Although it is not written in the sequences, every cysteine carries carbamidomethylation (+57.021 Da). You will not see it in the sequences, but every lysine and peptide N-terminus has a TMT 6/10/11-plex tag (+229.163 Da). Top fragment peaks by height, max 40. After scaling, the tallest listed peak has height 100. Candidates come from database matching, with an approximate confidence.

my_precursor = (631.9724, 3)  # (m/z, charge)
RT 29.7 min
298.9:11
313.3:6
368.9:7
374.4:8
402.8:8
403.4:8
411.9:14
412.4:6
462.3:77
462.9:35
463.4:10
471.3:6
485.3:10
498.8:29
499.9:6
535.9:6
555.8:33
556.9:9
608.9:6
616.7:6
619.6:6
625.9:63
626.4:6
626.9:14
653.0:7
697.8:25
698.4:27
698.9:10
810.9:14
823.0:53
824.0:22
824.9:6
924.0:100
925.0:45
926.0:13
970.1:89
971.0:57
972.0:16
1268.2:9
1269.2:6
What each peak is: 368.9 [y3 +HGR]; 625.9 [y6 +P(+15.99)GS]; 313.3 [y6++]; 810.9 [y8 +GQ]; 924.0 [y9 +P(+15.99)]; 462.3 [y9++]; 535.9 [y10++ +F]; 698.4 [y14++]; 498.8 [b3 +GPD]; 555.8 [b4 +G]; 653.0 [b5 +P]; 823.0 [b7 +P(+15.99)G]; 411.9 [b7++]; 970.1 [b8 +F]; 485.3 [b8++]; 1268.2 [b11 +P(+15.99)GQ]; 608.9 [y6-NH3]; 499.9 [b3 isotope]; 556.9 [b4 isotope]; 824.0 [b7 isotope]; 925.0 [y9 isotope]; 971.0 [b8 isotope]; 1269.2 [b11 isotope]
Ranking:
- GPDGPP(+15.99)GFP(+15.99)GQP(+15.99)GSHGR	medium, 70%

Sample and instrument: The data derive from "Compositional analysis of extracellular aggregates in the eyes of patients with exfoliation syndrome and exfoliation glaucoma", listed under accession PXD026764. Species of origin: Homo sapiens. Digestion of the proteins employed trypsin. Spectra were recorded on Orbitrap Fusion using CID fragmentation. Fragments were measured at unit resolution, so match them within 0.5 m/z.